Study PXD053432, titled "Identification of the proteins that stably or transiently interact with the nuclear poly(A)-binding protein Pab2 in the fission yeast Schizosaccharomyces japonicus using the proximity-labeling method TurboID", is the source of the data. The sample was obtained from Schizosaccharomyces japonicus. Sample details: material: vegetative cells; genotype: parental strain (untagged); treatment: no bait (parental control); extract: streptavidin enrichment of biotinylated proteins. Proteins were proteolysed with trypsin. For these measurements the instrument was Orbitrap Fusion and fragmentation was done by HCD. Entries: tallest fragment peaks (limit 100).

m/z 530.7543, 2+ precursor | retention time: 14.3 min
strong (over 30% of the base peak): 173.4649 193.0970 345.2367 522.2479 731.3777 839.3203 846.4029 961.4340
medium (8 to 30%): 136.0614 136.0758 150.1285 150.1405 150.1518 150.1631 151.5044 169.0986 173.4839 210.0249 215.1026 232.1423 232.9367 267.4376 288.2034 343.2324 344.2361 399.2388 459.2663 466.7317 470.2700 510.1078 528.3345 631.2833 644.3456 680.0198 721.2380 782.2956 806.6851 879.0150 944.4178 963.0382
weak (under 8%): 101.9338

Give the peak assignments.
232.14: y2 +GR, 459.27: y4 +NI, 644.35: y6 +NA, 731.38: y7 +S, 846.40: y8 +D, 961.43: y9 +D, 215.10: b2 +VD

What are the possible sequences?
{"VDDSNANIGR": "very strong, 99%"}